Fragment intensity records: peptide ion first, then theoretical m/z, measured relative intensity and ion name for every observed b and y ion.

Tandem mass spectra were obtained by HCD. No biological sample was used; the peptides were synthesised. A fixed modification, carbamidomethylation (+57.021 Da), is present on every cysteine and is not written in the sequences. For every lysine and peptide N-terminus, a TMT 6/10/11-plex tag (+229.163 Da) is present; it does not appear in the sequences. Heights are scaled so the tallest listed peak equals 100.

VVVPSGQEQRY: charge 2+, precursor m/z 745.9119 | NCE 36
182.081 2 y1
329.239 82 b1
338.182 4 y2
428.307 100 b2
466.241 30 y3
527.375 85 b3
595.283 3 y4
655.375 6 b10²⁺
711.460 8 b5
723.342 2 y5
768.482 7 b6
780.363 5 y6
867.396 6 y7
896.540 7 b7
964.448 65 y8
1025.583 8 b8
1063.517 21 y9
1153.641 3 b9
1162.585 36 y10

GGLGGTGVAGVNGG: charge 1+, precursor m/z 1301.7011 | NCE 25
457.297 26 b3
474.231 6 y6
514.319 16 b4
571.340 12 b5
630.321 3 y8
672.388 31 b6
729.409 20 b7
788.390 4 y10
828.478 100 b8
845.411 7 y11
899.515 91 b9
956.536 37 b10
958.495 5 y12
1015.517 5 y13
1055.605 96 b11
1169.648 54 b12
1226.669 21 b13

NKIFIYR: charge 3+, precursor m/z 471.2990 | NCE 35
175.119 80 y1
338.182 7 y2
344.213 6 b1
351.239 27 b2²⁺
407.781 51 b3²⁺
451.266 7 y3
481.315 100 b4²⁺
534.842 9 y6²⁺
537.857 49 b5²⁺
598.335 16 y4
619.389 22 b6²⁺
961.624 3 b4

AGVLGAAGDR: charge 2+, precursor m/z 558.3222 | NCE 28
175.119 100 y1
301.207 19 b1
358.229 9 b2
457.297 29 b3
546.263 20 y6
570.381 22 b4
627.403 8 b5
659.347 15 y7
698.440 23 b6
769.477 14 b7
815.437 14 y9
941.525 64 b9

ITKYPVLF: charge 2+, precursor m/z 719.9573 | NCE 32
166.086 1 y1
279.170 4 y2
343.254 10 b1
444.302 4 b2
475.292 5 y4
482.815 40 b4²⁺
531.342 9 b5²⁺
580.876 100 b6²⁺
637.418 71 b7²⁺
638.355 2 y5
801.560 7 b3
964.623 11 b4
995.613 4 y6
1096.660 13 y7
1160.744 3 b6

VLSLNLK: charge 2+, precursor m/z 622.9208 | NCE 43
329.239 100 b1
376.276 55 y1
442.323 39 b2
489.360 25 y2
529.355 38 b3
603.403 24 y3
642.439 13 b4
716.487 9 y4
756.482 24 b5
803.519 19 y5
869.566 5 b6
916.603 18 y6

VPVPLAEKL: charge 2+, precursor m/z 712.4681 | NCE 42
329.239 100 b1
426.291 11 b2
450.292 4 y6²⁺
489.360 20 y2
525.360 12 b3
618.402 11 y3
689.440 17 y4
735.497 1 b5
802.524 5 y5
806.534 1 b6
899.576 39 y6
998.645 2 y7
1095.698 18 y8

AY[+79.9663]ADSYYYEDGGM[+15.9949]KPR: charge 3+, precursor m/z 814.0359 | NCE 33
175.119 9 y1
272.172 31 y2
301.207 17 b1
315.218 11 y3²⁺
388.736 1 y4²⁺
417.247 3 y5²⁺
445.758 100 y6²⁺
503.271 17 y7²⁺
544.237 9 b2
567.792 3 y8²⁺
615.274 6 b3
629.430 3 y3
649.324 5 y9²⁺
730.301 55 b4
730.856 5 y10²⁺
817.333 17 b5
855.903 11 y12²⁺
890.508 6 y6
980.396 19 b6
1005.535 4 y7
1084.968 3 b14²⁺
1133.494 5 b15²⁺
1143.460 33 b7
1297.641 2 y9
1306.523 3 b8
1435.566 5 b9
1550.593 17 b10

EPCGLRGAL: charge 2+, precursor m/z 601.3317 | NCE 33
132.102 7 y1
203.139 5 y2
260.160 3 y3
359.213 100 b1
416.262 1 y4
422.229 9 y8²⁺
456.266 2 b2
471.755 41 b6²⁺
500.266 7 b7²⁺
529.346 1 y5
535.784 11 b8²⁺
586.367 5 y6
616.296 9 b3
673.318 18 b4
746.398 4 y7
786.402 13 b5
843.451 96 y8

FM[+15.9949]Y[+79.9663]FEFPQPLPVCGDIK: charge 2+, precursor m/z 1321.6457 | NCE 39
376.276 59 y1
377.239 36 b1
489.360 90 y2
524.274 11 b2
604.387 9 y3
661.408 24 y4
767.304 7 b3
821.439 35 y5
914.372 7 b4
920.507 3 y6
1017.560 100 y7
1043.415 16 b5
1130.644 5 y8
1190.483 15 b6
1227.697 38 y9
1415.594 3 b8
1452.808 11 y11
1599.877 2 y12

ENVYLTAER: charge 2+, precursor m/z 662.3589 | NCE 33
175.119 100 y1
304.162 5 y2
359.213 24 b1
375.199 8 y3
473.256 26 b2
476.246 11 y4
572.324 49 b3
589.330 7 y5
735.387 39 b4
752.394 12 y6
848.472 20 b5
851.462 5 y7
949.519 12 b6
965.505 9 y8
1020.556 5 b7
1149.599 7 b8

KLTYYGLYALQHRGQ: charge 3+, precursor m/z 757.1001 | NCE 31
401.284 40 b3²⁺
482.815 40 b4²⁺
497.258 40 y4
564.347 60 b5²⁺
592.858 80 b6²⁺
625.316 40 y5
649.400 100 b7²⁺
730.931 80 b8²⁺
738.401 40 y6
766.450 80 b9²⁺
809.438 60 y7
822.992 20 b10²⁺
972.501 40 y8
1142.607 20 y10